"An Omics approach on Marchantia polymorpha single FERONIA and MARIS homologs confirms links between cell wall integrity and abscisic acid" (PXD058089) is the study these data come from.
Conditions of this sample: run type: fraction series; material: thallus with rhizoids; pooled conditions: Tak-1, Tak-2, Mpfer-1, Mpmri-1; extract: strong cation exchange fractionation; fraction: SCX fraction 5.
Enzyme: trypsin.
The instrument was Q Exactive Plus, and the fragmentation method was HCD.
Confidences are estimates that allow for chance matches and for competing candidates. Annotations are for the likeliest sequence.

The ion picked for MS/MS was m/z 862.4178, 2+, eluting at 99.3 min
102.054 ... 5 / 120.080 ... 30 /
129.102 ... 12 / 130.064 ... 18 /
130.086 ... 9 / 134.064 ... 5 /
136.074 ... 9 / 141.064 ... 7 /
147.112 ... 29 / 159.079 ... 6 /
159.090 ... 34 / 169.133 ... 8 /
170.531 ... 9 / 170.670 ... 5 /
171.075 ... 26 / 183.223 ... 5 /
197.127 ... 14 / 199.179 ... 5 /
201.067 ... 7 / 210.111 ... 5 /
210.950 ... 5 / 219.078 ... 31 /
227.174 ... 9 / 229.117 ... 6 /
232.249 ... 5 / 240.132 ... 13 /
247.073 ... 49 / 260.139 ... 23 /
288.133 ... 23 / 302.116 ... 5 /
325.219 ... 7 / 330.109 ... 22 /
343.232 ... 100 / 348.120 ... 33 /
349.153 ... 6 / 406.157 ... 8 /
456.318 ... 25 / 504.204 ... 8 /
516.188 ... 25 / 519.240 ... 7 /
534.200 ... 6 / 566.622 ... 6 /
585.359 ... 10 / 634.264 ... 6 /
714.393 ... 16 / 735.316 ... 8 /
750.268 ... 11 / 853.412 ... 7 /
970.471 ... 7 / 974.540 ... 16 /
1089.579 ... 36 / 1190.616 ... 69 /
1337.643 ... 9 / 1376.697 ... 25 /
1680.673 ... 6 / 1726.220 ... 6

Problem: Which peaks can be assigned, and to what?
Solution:
| m/z | ion |
|---|---|
| 147.112 | y1 +K |
| 343.232 | y3 +PV |
| 456.318 | y4 +I |
| 585.359 | y5 +E |
| 714.393 | y6 +E |
| 974.540 | y8 +IF |
| 1089.579 | y9 +D |
| 1190.616 | y10 +T |
| 1376.697 | y11 +W |
| 247.073 | b2 +N[+0.9840]M |
| 348.120 | b3 +T |
| 534.200 | b4 +W |
| 750.268 | b6 +TD |
| 129.102 | y1-H2O |
| 130.086 | y1-NH3 |
| 325.219 | y3-H2O |
| 330.109 | b3-H2O |
| 516.188 | b4-H2O |
| 219.078 | a2 |
| 853.412 | p-H2O++ |
| 169.133 | internal PV-CO |
| 197.127 | internal PV |
| 229.117 | internal DI |
| 260.139 | internal TW-CO |
| 288.133 | internal TW |
| 406.157 | internal FEE |
| 504.204 | internal TWTD |
| 519.240 | internal IFEE |
| 102.054 | immonium E |
| 120.080 | immonium F |
| 159.090 | immonium W |

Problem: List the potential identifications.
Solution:
* N[+0.9840]MTWTDIFEEIPVK - 99%